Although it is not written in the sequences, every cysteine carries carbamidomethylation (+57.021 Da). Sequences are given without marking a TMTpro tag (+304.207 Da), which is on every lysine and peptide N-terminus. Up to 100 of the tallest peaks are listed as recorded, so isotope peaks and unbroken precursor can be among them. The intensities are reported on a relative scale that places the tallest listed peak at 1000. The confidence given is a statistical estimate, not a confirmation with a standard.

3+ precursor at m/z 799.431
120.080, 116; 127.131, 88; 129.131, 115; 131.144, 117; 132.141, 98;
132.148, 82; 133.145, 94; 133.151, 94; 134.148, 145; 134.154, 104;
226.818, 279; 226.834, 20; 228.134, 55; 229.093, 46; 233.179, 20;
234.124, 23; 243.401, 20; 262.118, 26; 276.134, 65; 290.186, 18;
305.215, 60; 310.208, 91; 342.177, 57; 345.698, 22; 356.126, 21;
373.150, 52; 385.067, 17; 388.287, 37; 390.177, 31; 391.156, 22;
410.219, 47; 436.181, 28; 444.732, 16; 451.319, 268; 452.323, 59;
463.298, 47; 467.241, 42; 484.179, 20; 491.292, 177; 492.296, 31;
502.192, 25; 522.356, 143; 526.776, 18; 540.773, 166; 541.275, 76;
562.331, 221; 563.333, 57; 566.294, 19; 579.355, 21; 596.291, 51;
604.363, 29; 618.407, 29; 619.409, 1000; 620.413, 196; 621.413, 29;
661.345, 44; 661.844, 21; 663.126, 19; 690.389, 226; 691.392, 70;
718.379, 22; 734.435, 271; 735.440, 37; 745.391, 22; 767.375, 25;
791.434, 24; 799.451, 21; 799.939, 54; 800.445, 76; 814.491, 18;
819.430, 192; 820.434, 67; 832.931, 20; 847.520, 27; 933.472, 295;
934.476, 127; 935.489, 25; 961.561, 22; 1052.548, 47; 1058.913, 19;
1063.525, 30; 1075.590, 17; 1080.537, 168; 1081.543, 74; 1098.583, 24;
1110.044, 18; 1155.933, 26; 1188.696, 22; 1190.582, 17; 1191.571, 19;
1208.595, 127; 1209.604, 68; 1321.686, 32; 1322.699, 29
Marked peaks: y1 +K = 451.319, y2 +A = 522.356, y3 +P = 619.409, y3++ = 310.208, y4 +D = 734.435, y5 +L = 847.520, y6 +N = 961.561, y8 +LN = 1188.696, b1 +W = 491.292, b2 +A = 562.331, b3 +Q = 690.389, b4 +E = 819.430, b5 +N = 933.472, b6 +F = 1080.537, b7 +Q = 1208.595, b8 +L = 1321.686, b6-NH3 = 1063.525, b7-H2O = 1190.582, b7-NH3 = 1191.571, a1 = 463.298, a4 = 791.434, a6 = 1052.548, internal LN = 228.134, internal NN = 229.093, internal NF-CO = 234.124, internal NF = 262.118, internal FQ = 276.134, internal LNN = 342.177, internal NFQ = 390.177, immonium F = 120.080, whole tag = 305.215, tag reporter = 127.131, tag reporter = 129.131, tag reporter = 131.144, tag reporter = 132.141, tag reporter = 132.148, tag reporter = 133.145, tag reporter = 133.151, tag reporter = 134.148, tag reporter = 134.154, y1 iso1 = 452.323, b1 iso1 = 492.296, b2 iso1 = 563.333, y3 iso1 = 620.413, y3 iso2 = 621.413, b3 iso1 = 691.392, y4 iso1 = 735.440, b4 iso1 = 820.434, b5 iso1 = 934.476, b6 iso1 = 1081.543, b7 iso1 = 1209.604, b8 iso1 = 1322.699
Sequence: WAQENFQLNNLDPAK, probability 0.99
Modifications: only the fixed ones; Share of listed intensity explained: 78%; Bond coverage: 14 of 14; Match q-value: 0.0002; Protein: S-adenosylmethionine-dependent methyltransferase domain-containing protein (Bd3615, Q6MHD5); Residues: 180-194; Measured neutral mass: 2395.271 Da; Residues the ladder does not order: none

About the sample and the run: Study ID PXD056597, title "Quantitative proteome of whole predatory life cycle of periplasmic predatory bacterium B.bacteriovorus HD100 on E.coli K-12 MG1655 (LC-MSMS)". Sample from Bdellovibrio bacteriovorus HD100. Sample conditions: strain: HD100 and K-12 MG1655; material: cell pellet; genotype: wild type; medium: Ca/HEPES buffer. The protease used was trypsin. Instrument: Orbitrap Fusion Lumos.